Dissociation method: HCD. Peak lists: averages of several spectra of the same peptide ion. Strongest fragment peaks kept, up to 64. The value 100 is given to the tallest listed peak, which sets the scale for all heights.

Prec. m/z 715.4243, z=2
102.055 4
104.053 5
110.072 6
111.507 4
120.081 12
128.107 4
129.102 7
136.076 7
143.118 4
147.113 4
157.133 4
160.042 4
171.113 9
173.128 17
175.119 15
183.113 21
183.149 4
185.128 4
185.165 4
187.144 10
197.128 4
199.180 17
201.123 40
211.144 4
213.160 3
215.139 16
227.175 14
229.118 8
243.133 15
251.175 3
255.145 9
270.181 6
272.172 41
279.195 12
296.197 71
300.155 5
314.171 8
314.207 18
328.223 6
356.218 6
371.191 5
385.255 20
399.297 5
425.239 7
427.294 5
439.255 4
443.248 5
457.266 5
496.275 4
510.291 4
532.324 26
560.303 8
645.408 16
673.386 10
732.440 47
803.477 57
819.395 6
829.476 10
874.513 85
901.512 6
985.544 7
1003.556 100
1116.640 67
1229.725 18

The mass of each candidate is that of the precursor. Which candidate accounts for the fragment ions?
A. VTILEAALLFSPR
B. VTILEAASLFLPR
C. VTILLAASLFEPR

Best fit: B
The b and y ion matches total 11 for A, 14 for B and 8 for C.

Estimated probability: 0.99
Peak labels: y9 at 1003.556; y8 at 874.513; b3-18 at 296.197; y10 at 1116.640; y7 at 803.477; y6 at 732.440; y2 at 272.172; b2 at 201.123; y4 at 532.324; b2-18 at 183.113; y3 at 385.255; b3 at 314.207; y11 at 1229.725; a2 at 173.128; internal IL-28 at 199.180; internal TI at 215.139; y5 at 645.408; y1 at 175.119; internal LE at 243.133; internal IL at 227.175; Imm-F at 120.081; internal TI-28 at 187.144; y2-17 at 255.145; internal LEA at 314.171; y9-18 at 985.544; internal TIL at 328.223; internal ILE at 356.218; b4 at 427.294; internal TILE at 457.266; a4 at 399.297; internal LP-28 at 183.149; internal LP at 211.144; Imm-E at 102.055; internal TI-18 at 197.128